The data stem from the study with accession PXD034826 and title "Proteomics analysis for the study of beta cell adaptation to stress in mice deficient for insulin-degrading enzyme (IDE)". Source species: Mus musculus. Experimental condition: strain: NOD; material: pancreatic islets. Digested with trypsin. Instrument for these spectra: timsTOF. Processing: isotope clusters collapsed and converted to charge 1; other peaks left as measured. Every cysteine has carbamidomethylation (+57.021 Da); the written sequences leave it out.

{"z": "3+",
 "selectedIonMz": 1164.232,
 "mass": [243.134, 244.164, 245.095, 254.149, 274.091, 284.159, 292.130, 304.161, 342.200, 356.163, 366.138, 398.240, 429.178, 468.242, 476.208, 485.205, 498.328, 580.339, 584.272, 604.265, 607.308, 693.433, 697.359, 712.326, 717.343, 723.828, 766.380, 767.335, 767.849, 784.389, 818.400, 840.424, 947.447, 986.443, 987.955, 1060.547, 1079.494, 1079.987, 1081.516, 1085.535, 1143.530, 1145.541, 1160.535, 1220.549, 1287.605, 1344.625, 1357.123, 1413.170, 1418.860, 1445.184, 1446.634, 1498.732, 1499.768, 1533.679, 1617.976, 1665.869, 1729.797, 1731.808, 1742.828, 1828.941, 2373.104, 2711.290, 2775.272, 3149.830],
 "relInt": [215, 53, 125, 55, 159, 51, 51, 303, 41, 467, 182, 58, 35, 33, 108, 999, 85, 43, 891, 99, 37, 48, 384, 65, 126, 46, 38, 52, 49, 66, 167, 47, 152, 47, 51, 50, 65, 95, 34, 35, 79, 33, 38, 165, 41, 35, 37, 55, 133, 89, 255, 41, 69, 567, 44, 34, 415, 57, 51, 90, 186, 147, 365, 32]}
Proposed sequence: CVLEVISDSLSKP[Oxidation]SPMPVSPECLETLQGDER picked at isotope +2 (low) or CVLEVISDSLSKPSPM[Oxidation]PVSPECLETLQGDER picked at isotope +2 (very low) or CVLEVISDSLSKPSP[Oxidation]MPVSPECLETLQGDER picked at isotope +2 (very low)
Protein match: Chromogranin-A (Chga, P26339)
Position in protein: 35-65
Fragment matches for the leading candidate: 284.159 int(PVS); 304.161 y2+; 342.200 int(VLE); 429.178 int(P[Oxidation]SPM); 476.208 y4+; 604.265 y5+; 717.343 y6+; 723.828 y12++; 766.380 b14++; 767.335 y13++; 818.400 y7+; 947.447 y8+; 1079.494 y19++; 1079.987 y19++ isotope; 1143.530 y20++; 1220.549 y10+; 1344.625 y24++; 1446.634 y12+; 1498.732 b27-NH3++; 1533.679 y13+; 1729.797 y15+; 1742.828 b16-NH3+; 2373.104 y21+; 2775.272 y25+